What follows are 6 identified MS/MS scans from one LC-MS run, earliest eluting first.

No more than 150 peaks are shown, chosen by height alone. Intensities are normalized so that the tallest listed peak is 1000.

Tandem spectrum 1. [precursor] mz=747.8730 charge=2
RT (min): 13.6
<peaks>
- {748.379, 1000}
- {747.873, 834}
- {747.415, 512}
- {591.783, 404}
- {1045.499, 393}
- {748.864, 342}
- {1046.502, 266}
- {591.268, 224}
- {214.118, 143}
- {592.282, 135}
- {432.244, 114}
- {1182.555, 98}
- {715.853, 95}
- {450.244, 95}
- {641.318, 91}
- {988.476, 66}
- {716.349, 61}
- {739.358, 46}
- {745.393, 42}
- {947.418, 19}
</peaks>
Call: VNVHGGGESGQAGAVR
Chance of being right: 0.90
Mass error: -1.4 ppm; Share of listed intensity explained: 73%; Backbone bonds with an ion: 5 of 15; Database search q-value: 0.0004; Observed mass: 1493.731 Da
Peak assignments: {"748.379": "parent++ iso1", "747.873": "parent++", "591.783": "y13++", "1045.499": "y12+", "1046.502": "y12+ iso1", "214.118": "b2+", "592.282": "y13++ iso1", "1182.555": "y13+", "450.244": "b4+", "641.318": "y14++", "988.476": "y11+", "739.358": "parent-NH3++", "745.393": "y8+"}

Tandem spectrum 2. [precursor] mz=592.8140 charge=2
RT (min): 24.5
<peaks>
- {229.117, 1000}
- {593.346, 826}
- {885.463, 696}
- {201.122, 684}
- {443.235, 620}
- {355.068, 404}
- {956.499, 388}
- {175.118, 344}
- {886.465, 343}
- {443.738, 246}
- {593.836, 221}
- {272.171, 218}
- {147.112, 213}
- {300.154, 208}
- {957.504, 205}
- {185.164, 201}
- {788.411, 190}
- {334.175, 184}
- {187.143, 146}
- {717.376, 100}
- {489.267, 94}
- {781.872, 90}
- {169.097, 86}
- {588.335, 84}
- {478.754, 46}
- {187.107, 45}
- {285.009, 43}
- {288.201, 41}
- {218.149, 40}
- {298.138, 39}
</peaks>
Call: VEAPAEVAAEAK
Chance of being right: 0.99
Mass error: +4.2 ppm; Share of listed intensity explained: 66%; Backbone bonds with an ion: 8 of 11; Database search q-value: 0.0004; Observed mass: 1183.613 Da
Peak assignments: {"229.117": "b2+", "885.463": "y9+", "201.122": "a2+", "443.235": "y9++", "956.499": "y10+", "886.465": "y9+ iso1", "443.738": "y9++ iso1", "147.112": "y1+", "300.154": "b3+", "957.504": "y10+ iso1", "788.411": "y8+", "717.376": "y7+", "489.267": "y5+", "169.097": "int AP", "588.335": "y6+", "478.754": "y10++", "218.149": "y2+", "298.138": "int EAP"}

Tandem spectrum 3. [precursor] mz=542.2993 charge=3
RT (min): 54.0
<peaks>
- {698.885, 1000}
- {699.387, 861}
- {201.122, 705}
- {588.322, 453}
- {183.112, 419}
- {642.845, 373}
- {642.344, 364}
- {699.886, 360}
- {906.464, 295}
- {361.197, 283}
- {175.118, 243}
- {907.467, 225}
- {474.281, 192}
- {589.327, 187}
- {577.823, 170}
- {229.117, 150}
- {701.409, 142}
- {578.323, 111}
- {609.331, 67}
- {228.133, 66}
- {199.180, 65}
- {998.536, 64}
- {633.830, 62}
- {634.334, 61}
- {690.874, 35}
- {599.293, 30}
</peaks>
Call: EVLERPAELNIWR
Chance of being right: 0.99
Mass error: +1.7 ppm; Share of listed intensity explained: 92%; Backbone bonds with an ion: 9 of 12; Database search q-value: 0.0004; Observed mass: 1623.876 Da
Peak assignments: {"698.885": "y11++", "699.387": "y11++ iso1", "201.122": "a2+", "588.322": "y4+", "642.845": "y10++ iso1", "642.344": "y10++", "699.886": "y11++ iso2", "906.464": "b8-H2O+", "361.197": "y2+", "175.118": "y1+", "907.467": "b8-H2O+ iso1", "474.281": "y3+", "589.327": "y4+ iso1", "577.823": "y9++", "229.117": "b2+", "701.409": "y5+", "578.323": "y9++ iso1", "609.331": "b5-H2O+", "228.133": "int LN", "998.536": "y8+", "633.830": "y10-NH3++", "634.334": "y10-NH3++ iso1"}

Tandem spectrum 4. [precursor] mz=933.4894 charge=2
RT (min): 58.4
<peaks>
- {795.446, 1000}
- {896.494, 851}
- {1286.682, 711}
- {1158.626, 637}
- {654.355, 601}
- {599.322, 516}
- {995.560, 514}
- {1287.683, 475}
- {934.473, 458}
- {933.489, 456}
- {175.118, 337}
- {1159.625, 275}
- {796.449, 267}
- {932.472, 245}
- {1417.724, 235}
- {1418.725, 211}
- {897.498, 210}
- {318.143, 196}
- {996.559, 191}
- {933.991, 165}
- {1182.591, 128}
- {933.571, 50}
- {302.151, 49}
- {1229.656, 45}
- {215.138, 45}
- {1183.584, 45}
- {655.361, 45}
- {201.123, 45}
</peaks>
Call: FSTLMGAYVTPVPAQQR
Chance of being right: 0.90
Mass error: +7.3 ppm; Share of listed intensity explained: 76%; Backbone bonds with an ion: 9 of 16; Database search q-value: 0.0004; Observed mass: 1864.964 Da
Peak assignments: {"795.446": "y7+", "896.494": "y8+", "1286.682": "y12+", "1158.626": "y10+", "599.322": "y5+", "995.560": "y9+", "1287.683": "y12+ iso1", "175.118": "y1+", "1159.625": "y10+ iso1", "796.449": "y7+ iso1", "1417.724": "y13+", "1418.725": "y13+ iso1", "897.498": "y8+ iso1", "318.143": "b3-H2O+", "996.559": "y9+ iso1", "302.151": "int LMG", "1229.656": "y11+", "215.138": "int TL", "201.123": "int VT"}

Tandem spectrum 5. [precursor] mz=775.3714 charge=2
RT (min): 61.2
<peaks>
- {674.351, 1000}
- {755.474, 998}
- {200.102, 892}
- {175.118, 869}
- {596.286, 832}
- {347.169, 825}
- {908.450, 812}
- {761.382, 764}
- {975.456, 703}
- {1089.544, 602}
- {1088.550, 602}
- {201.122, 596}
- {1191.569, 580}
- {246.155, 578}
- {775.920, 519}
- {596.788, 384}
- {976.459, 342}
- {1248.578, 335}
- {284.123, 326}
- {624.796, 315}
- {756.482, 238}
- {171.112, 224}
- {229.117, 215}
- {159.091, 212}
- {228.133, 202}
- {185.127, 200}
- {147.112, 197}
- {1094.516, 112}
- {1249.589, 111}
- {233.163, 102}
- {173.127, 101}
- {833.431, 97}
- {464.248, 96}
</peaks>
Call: IGMGPGEFSPGELMK
Chance of being right: 0.99
Mass error: -2.2 ppm; Share of listed intensity explained: 40%; Backbone bonds with an ion: 8 of 14; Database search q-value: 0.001; Observed mass: 1548.728 Da
Peak assignments: {"674.351": "y6+", "596.286": "y11++", "908.450": "y8+", "761.382": "y7+", "1191.569": "y11+", "596.788": "y11++ iso1", "1248.578": "y12+", "284.123": "int PGE", "624.796": "y12++", "171.112": "b2+", "147.112": "y1+", "1094.516": "y10+", "1249.589": "y12+ iso1"}

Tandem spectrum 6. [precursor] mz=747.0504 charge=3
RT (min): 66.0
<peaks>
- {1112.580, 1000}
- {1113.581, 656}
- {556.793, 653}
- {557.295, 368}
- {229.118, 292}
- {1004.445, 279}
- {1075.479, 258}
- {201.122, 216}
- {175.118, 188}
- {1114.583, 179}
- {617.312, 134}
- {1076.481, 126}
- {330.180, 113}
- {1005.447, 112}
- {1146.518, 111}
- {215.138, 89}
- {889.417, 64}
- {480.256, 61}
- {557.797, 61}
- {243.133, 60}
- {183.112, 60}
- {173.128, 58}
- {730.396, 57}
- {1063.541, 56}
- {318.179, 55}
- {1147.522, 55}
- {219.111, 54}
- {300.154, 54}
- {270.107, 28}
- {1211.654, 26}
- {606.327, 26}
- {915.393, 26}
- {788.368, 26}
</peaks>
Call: IDADGQSVELVPGDILHFGTR
Chance of being right: 0.99
Mass error: +0.6 ppm; Share of listed intensity explained: 75%; Backbone bonds with an ion: 9 of 20; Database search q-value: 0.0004; Observed mass: 2238.129 Da
Peak assignments: {"1112.580": "y10+", "1113.581": "y10+ iso1", "556.793": "y10++", "557.295": "y10++ iso1", "229.118": "b2+", "201.122": "a2+", "175.118": "y1+", "1114.583": "y10+ iso2", "617.312": "y5+", "215.138": "int EL-CO", "480.256": "y4+", "557.797": "y10++ iso2", "243.133": "int EL", "730.396": "y6+", "300.154": "b3+", "270.107": "int PGD", "1211.654": "y11+", "606.327": "y11++", "915.393": "b9+"}

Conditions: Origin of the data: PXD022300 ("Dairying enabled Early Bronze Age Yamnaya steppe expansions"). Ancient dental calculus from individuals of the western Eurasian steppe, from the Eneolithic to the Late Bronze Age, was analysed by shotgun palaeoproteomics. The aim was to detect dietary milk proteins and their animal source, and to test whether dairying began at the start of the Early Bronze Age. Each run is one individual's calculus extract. Calculus decalcified in EDTA; proteins digested with trypsin by filter-aided sample preparation or SP3; C18 StageTip cleanup; nanoLC-MS/MS on a C18 HSS T3 column, data-dependent HCD on a Q Exactive HF or a Q Exactive. Conditions of this sample: organism: Homo sapiens; material: dental calculus (ancient). Cleavage enzyme: trypsin. The instrument was Q Exactive HF.